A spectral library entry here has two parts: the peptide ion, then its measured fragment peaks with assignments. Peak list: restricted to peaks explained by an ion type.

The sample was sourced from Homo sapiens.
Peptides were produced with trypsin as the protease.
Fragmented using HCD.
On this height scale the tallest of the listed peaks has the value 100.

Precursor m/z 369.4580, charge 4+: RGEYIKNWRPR
(112.09,2) "immonium R-NH3"; (136.08,31) "immonium Y"; (157.11,2) "y(1)-H2O"; (175.12,5) "y(1)"; (197.10,1) "b(2)-NH3"; (214.13,8) "b(2)"; (255.15,1) "y(2)-NH3"; (272.17,9) "y(2)"; (307.68,4) "y(4)++"; (315.18,12) "a(3)"
(323.86,4) "y(7)+++"; (326.15,1) "b(3)-NH3"; (343.17,50) "b(3)"; (356.19,4) "y(5)-NH3++"; (364.70,22) "y(5)++"; (364.95,5) "precursor-H2O++++"; (378.22,7) "y(8)+++"; (401.88,1) "b(9)+++"; (411.25,1) "y(3)-NH3"; (420.24,12) "y(6)-NH3++"
(428.75,100) "y(6)++"; (476.78,2) "y(7)-NH3++"; (478.24,16) "a(4)"; (485.29,31) "y(7)++"; (488.23,3) "b(4)-H2O"; (506.24,45) "b(4)"; (558.31,1) "y(8)-NH3++"; (566.82,6) "y(8)++"; (585.33,1) "internal KNWR"; (591.33,7) "a(5)"
(597.33,3) "y(4)-NH3"; (614.35,1) "y(4)"; (619.32,4) "b(5)"; (659.85,1) "y(10)++"; (660.36,1) "y(10)++ iso1"; (711.37,7) "y(5)-NH3"; (728.40,3) "y(5)"
P(correct): 99%

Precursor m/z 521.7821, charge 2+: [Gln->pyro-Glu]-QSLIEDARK
(129.10,2) "y(1)-H2O"; (130.09,2) "y(1)-NH3"; (147.11,2) "y(1)"; (199.07,1) "b(2)"; (199.18,6) "internal LI-CO"; (215.14,2) "internal IE-CO"; (227.18,2) "internal LI"; (228.15,1) "internal AR"; (243.13,4) "internal IE"; (284.16,3) "a(3)"
(294.15,5) "b(3)-H2O"; (300.66,3) "y(5)-H2O++"; (303.21,3) "y(2)"; (309.67,2) "y(5)++"; (312.16,9) "b(3)"; (343.17,1) "internal DAR"; (357.23,1) "y(3)-NH3"; (358.16,2) "internal IED"; (366.21,19) "y(6)++"; (374.25,45) "y(3)"
(397.25,20) "a(4)"; (422.75,5) "y(7)++"; (425.24,9) "b(4)"; (466.27,1) "y(8)++"; (471.27,2) "y(4)-H2O"; (489.28,40) "y(4)"; (512.78,5) "precursor-H2O++"; (600.31,15) "y(5)-H2O"; (618.32,100) "y(5)"; (713.40,2) "y(6)-H2O"
(714.38,1) "y(6)-NH3"; (731.41,27) "y(6)"; (844.49,1) "y(7)"; (896.45,3) "b(8)"
P(correct): 99%